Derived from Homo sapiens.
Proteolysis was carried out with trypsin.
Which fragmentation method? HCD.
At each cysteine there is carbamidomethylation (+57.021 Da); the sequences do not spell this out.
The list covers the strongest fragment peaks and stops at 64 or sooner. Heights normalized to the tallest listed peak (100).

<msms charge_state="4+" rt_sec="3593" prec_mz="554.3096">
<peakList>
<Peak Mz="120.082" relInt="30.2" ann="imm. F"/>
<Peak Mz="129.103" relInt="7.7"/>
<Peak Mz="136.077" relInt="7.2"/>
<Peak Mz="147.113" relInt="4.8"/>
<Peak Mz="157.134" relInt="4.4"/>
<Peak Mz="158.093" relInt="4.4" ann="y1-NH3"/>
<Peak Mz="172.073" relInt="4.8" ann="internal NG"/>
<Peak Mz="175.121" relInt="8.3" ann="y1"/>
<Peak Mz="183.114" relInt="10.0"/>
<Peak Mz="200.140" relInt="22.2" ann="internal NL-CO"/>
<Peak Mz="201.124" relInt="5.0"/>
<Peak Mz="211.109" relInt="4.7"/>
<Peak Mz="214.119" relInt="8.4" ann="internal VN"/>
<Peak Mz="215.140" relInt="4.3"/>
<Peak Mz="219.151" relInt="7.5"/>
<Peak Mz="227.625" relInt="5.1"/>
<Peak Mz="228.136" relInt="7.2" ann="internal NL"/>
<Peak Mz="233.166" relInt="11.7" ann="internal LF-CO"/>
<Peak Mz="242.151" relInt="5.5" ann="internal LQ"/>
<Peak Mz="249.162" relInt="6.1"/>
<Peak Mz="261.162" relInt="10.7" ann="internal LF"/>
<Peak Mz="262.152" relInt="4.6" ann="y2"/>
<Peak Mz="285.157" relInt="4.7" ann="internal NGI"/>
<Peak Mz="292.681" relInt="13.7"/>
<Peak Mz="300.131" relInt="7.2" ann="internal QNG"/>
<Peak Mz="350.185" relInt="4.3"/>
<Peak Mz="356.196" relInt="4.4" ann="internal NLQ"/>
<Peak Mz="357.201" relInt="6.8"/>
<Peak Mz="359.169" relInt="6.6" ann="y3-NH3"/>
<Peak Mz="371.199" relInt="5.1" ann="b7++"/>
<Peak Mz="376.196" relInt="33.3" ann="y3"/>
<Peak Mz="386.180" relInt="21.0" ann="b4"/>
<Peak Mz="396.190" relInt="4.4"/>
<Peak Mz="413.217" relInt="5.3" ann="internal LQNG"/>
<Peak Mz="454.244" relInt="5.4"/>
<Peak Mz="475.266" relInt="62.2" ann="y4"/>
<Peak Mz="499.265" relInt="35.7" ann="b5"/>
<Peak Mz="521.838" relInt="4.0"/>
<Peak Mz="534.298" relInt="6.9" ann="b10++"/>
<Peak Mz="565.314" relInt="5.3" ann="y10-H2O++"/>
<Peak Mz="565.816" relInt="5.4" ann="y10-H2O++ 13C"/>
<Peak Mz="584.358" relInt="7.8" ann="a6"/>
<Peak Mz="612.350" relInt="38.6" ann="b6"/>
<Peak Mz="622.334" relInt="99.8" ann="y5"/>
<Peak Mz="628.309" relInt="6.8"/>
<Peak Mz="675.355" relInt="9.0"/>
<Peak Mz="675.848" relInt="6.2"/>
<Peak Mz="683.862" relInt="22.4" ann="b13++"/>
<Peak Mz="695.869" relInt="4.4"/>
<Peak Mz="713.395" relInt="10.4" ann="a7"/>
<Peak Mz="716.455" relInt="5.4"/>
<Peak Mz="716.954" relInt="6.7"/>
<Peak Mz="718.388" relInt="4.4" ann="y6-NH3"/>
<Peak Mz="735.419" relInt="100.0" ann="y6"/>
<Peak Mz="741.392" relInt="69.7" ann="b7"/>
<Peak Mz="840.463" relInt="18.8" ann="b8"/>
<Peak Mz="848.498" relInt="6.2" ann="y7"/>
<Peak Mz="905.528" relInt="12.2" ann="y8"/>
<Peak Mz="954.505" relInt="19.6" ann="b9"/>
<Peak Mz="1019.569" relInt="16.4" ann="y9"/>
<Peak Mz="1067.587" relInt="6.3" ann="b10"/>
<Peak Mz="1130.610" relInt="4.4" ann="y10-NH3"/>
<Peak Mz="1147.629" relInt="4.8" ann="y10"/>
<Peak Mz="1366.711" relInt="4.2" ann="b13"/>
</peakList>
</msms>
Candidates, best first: {"GRGDLLEVNLQNGILFVNSR": 0.99}
PTMs: none
Molecular formula: C96H160N30O30
Calculated monoisotopic mass: 2213.1917 Da
Intensity explained: 84%
Measured neutral mass: 2213.209 Da